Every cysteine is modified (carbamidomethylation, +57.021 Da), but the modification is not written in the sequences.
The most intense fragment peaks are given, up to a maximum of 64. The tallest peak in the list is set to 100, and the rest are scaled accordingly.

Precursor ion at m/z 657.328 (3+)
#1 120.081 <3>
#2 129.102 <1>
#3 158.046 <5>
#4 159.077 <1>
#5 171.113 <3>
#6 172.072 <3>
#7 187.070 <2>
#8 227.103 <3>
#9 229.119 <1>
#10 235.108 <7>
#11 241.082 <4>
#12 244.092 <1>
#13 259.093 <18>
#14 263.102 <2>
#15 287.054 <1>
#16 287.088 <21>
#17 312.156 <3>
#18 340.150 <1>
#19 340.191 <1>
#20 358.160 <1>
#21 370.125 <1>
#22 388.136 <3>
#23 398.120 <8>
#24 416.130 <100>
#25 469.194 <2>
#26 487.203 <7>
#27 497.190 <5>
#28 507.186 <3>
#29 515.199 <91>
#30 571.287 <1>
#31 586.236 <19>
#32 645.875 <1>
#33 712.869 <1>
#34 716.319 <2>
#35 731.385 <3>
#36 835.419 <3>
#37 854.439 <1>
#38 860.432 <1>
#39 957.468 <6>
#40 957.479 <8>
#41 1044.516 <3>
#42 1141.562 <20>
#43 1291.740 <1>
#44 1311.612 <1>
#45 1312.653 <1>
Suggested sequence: DASGGSAGLIPSPELQEWR (90%)
Formula: C85H132N24O30 | Calculated monoisotopic mass: 1968.9541 Da | Matched intensity: 11%
Ions assigned: 159.077 a2; 187.070 b2; 571.287 y9++; 712.869 y12++; 716.319 b9; 731.385 y5; 860.432 y6; 957.479 y7; 1044.516 y8; 1141.562 y9

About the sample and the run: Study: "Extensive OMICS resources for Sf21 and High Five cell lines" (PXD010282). The study's record names Spodoptera frugiperda and Trichoplusia ni. Sample conditions: strain: High Five; material: cells; extract: tryptic peptides, high pH reversed-phase prefractionated; method: MaxQuant Andromeda peak list, HCD FTMS. The digesting enzyme was trypsin. The software merged each recognised isotope cluster into one peak at charge 1.